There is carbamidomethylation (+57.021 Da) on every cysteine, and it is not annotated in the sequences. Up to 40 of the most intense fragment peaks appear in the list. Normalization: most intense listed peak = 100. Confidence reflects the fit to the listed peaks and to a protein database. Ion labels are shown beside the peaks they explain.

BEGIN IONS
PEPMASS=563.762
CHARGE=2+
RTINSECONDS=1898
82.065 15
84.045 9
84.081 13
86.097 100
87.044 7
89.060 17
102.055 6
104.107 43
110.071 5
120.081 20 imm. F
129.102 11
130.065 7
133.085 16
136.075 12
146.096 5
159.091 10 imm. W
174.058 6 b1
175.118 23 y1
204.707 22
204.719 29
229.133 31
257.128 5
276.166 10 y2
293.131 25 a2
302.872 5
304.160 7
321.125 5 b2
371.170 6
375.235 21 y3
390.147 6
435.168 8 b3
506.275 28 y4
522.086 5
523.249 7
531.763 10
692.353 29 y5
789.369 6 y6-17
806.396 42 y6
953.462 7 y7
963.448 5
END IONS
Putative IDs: {"[Acetyl]-MFNWMVTR": "85%"}
Mods: acetylation on the N-terminus
Calculated mass: 1125.5100 Da
Bond coverage: 7 of 7
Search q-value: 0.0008
Measured neutral mass: 1125.509 Da
Order not fixed by the main ion series: none

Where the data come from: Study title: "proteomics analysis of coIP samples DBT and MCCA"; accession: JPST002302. The sample derives from Mus musculus. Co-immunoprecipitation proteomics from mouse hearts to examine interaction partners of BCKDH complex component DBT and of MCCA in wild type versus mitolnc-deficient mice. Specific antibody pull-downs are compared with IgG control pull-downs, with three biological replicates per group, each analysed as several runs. The protein sample was treated with trypsin for digestion. MS instrument: Q Exactive | fragmentation: HCD.